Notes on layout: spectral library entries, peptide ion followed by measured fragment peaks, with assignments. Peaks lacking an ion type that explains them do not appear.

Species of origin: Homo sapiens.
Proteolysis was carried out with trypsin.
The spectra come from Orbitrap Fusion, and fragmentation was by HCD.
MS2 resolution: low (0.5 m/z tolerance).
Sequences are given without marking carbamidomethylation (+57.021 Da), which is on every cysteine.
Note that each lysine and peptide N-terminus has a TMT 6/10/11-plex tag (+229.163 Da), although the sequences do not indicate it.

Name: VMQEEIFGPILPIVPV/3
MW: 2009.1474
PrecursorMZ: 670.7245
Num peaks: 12
215.22 100 y2
570.47 9 b3-18
588.50 13 b3
717.52 17 b4
846.48 49 b5
847.48 11 b5 iso1
959.63 31 b6
960.80 12 b6 iso1
1106.65 11 b7
1107.56 6 b7 iso1
1163.74 26 b8
1164.65 15 b8 iso1
Match probability: 99%

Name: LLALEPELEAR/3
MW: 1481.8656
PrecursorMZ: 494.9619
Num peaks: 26
175.16 12 y1
246.19 22 y2
315.31 8 a1
343.31 25 b1
357.69 14 y6(2+)
375.30 10 y3
376.37 12 b5-18(2+)
428.43 5 a2
456.39 35 b2
457.37 7 b2 iso1
488.34 29 y4
489.33 8 y4 iso1
499.45 8 a3
527.45 100 b3
528.43 18 b3 iso1
599.41 7 y5-18
612.51 6 a4
617.42 30 y5
618.39 5 y5 iso1
640.53 44 b4
641.45 11 b4 iso1
714.44 63 y6
715.45 18 y6 iso1
769.57 18 b5
770.53 8 b5 iso1
825.48 5 y7-18
Match probability: 99%